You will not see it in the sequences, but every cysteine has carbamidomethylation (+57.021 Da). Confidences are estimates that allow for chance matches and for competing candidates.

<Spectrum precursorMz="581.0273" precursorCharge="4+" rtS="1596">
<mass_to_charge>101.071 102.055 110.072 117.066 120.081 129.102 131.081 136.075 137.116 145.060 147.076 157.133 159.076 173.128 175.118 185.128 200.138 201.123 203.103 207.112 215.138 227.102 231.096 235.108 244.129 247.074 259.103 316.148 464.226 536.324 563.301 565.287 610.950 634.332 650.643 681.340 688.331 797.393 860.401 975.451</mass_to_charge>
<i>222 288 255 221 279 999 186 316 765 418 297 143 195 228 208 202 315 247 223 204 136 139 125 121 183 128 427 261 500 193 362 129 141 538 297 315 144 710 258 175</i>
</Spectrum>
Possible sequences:
1) SGNLTEDDKHNNAKYAVSMAR, probability 99%
Formula: C95H153N31O35S; Share of listed intensity explained: 59%; Bond coverage: 10 of 20; Source protein: Plastin-3 (PLS3, P13797); Observed mass: 2320.080 Da; Residues the ladder does not order: S1-G2, T5-E6, D7-K9, H10-K14, S18-A20
Annotation:
102.055 immonium E
110.072 immonium H
117.066 a2
136.075 immonium Y
145.060 b2
175.118 y1
200.138 int AK
203.103 int TE-CO
207.112 int YA-CO
215.138 int LT
231.096 int TE
235.108 int YA
244.129 int DK
259.103 b3
464.226 y4
563.301 y5
634.332 y6
650.643 y17^3
681.340 y12^2
688.331 y18^3
797.393 y7
860.401 y15^2
975.451 y17^2

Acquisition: The sample under study is from Homo sapiens. Sample details: material: cell lysate; method: SILAC, Q Exactive; silac pair: MCF-10A vs MCF-7. The proteins underwent trypsin digestion. The peptide ions were fragmented by HCD.